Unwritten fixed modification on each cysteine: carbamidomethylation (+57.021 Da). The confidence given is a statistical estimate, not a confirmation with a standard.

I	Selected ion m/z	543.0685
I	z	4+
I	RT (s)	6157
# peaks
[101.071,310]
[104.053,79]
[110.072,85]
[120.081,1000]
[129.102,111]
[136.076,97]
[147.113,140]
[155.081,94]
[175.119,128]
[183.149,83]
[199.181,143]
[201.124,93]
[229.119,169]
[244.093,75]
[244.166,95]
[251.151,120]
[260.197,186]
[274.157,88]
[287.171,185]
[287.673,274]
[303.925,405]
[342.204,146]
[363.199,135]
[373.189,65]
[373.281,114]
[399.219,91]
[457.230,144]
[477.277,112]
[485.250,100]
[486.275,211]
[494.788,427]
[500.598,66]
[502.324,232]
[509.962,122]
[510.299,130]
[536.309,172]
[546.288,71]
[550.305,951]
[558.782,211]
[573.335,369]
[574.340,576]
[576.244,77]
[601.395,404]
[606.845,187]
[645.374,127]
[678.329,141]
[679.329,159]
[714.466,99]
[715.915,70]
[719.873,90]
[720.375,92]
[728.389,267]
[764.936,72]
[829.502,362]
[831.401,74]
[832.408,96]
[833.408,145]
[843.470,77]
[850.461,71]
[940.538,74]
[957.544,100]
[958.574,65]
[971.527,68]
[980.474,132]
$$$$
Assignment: LLQHHITQQLQDIVEILK (confidence 99%)
Modifications: none; Formula: C98H165N27O28; Calculated monoisotopic mass: 2168.2317 Da; Precursor error: +6.1 ppm; Share of listed intensity explained: 37%; Bonds covered: 10 of 17; Measured neutral mass: 2168.245 Da; Residues the ladder does not order: L1-Q8
Matched peaks:
- 101.071: imm. Q
- 110.072: imm. H
- 129.102: y1-18
- 147.113: y1
- 199.181: a2
- 260.197: y2
- 342.204: internal IVE
- 373.281: y3
- 457.230: internal DIVE
- 486.275: b8^2
- 502.324: y4
- 550.305: b9^2
- 601.395: y5
- 606.845: b10^2
- 719.873: b12-17^2
- 720.375: b12-17^2 M+1
- 728.389: b12^2
- 829.502: y7
- 940.538: y8-17

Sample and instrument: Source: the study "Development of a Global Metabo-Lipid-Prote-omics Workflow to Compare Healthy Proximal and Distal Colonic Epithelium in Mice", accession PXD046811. Species: Mus musculus. Sample details: genotype: wild type; health: healthy. Enzyme: trypsin. These are HCD spectra acquired on Q Exactive HF-X.